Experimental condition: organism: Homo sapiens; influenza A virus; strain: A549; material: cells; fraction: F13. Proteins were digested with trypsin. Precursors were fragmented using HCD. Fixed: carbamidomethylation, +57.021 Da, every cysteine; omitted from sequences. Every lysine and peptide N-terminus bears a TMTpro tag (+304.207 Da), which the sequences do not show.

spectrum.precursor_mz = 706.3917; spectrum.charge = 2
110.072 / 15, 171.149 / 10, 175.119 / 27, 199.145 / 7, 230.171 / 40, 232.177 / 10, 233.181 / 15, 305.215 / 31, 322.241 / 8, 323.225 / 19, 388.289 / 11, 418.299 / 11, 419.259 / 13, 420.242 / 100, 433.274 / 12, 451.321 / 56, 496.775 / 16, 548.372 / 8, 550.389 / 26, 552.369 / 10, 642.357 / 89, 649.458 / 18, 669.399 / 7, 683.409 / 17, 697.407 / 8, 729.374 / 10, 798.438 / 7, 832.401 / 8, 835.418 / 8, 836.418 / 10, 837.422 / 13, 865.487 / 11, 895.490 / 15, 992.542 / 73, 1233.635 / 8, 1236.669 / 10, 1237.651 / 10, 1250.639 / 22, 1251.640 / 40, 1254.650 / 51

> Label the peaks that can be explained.
451.321: y1 | 552.369: y2 | 683.409: y3 | 798.438: y4 | 895.490: y5 | 992.542: y6 | 496.775: y6²⁺ | 420.242: b1 | 729.374: b4 | 305.215: intact tag

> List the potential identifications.
DPPDMTK (0.99)

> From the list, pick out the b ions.
b1 and b4.

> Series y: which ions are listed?
y1, y2, y3, y4, y5 and y6.

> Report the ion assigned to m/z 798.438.
m/z 798.438 is labelled y4, which refers to the last 4 residues (DMTK), charge 1+.